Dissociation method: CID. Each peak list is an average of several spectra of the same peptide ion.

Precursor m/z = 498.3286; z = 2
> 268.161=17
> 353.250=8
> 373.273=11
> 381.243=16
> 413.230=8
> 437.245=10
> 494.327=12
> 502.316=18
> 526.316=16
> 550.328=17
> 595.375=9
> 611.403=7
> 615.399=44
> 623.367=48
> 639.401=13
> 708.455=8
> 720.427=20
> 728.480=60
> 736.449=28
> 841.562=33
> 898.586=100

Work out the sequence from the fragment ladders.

At charge 2+, a precursor m/z of 498.3286 gives a neutral mass of 994.643 Da.

y series, C-terminal end first, starting from the mass of water plus a proton (19.018):
y ion 373.273: +354.255 = an unresolved gap
y ion 502.316: +129.043 = E
y ion 615.399: +113.083 = L/I
y ion 728.480: +113.081 = L/I
y ion 841.562: +113.082 = L/I
y ion 898.586: +57.024 = G
Taking the last y ion from MH+ leaves 97.06 = P

b series, reading in from the N-terminus, initial value a proton (1.007):
b ion 268.161: +267.154 = an unresolved gap
b ion 381.243: +113.082 = L/I
b ion 494.327: +113.084 = L/I
b ion 623.367: +129.040 = E
b ion 736.449: +113.082 = L/I
Remaining mass between the last b ion and MH+ - H2O: 241.19 = possibly K + L/I (order not shown)

Combined: PGLLLEL[gap 241.19]. These steps give only the mass of each gap. L is written for L/I.

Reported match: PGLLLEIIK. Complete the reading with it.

The gap of 241.19 is IK, calculated 241.179.
Peptide mass: 994.643 Da (calculated).

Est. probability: 0.99
Fragment matches:
- b3, 268.161
- a4, 353.250
- y3, 373.273
- b4, 381.243
- b5, 494.327
- y4, 502.316
- a6, 595.375
- y5, 615.399
- b6, 623.367
- a7, 708.455
- y6, 728.480
- b7, 736.449
- y7, 841.562
- y8, 898.586